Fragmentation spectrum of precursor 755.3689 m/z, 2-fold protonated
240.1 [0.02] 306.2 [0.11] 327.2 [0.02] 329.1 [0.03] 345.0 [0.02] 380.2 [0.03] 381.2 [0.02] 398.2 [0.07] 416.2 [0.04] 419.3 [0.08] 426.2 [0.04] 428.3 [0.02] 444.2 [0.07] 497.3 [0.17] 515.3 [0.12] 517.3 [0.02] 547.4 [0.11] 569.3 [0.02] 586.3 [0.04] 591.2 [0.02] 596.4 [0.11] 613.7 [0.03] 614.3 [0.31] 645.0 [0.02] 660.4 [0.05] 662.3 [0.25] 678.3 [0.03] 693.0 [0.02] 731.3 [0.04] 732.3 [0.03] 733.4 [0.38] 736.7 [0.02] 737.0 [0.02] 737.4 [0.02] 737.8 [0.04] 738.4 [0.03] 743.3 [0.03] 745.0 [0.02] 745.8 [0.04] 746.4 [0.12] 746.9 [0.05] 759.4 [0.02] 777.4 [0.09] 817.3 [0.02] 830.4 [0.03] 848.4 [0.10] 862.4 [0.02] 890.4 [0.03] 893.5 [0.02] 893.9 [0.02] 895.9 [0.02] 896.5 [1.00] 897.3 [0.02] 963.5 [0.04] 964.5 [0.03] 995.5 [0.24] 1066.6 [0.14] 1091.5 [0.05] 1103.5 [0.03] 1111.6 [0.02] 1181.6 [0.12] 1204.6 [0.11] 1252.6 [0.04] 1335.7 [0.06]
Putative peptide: VSAADAVYADQIMR (99%)
Elemental formula: C64H104N18O22S
Calculated mass: 1508.7293 Da
From protein: LOV domain-containing protein (AB1Y20_009768, A0AB34K2J2)
Matched peaks: 240.1 -> b3-H2O | 306.2 -> y2 | 329.1 -> b4 | 416.2 -> a5 | 419.3 -> y3 | 426.2 -> b5-H2O | 444.2 -> b5 | 497.3 -> b6-H2O | 515.3 -> b6 | 547.4 -> y4 | 596.4 -> b7-H2O | 614.3 -> b7 | 662.3 -> y5 | 733.4 -> y6 | 746.4 -> parent-H2O²⁺ | 759.4 -> b8-H2O | 777.4 -> b8 | 830.4 -> b9-H2O | 848.4 -> b9 | 896.5 -> y7 | 897.3 -> y7 M+1 | 963.5 -> b10 | 995.5 -> y8 | 1066.6 -> y9 | 1091.5 -> b11 | 1181.6 -> y10 | 1204.6 -> b12 | 1252.6 -> y11 | 1335.7 -> b13

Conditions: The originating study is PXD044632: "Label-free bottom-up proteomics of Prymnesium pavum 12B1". The analysed material came from Prymnesium parvum. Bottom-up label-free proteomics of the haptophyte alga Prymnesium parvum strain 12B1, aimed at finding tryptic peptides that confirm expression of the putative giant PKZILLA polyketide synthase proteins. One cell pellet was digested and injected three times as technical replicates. Conditions of this sample: strain: 12B1; material: lyophilized cell pellet; extract: tryptic peptides (urea/SDS lysate). Proteolysis was carried out with trypsin. Precursors were fragmented using CID; instrument: Orbitrap Fusion. The fragment scans are low resolution (about ±0.5 m/z).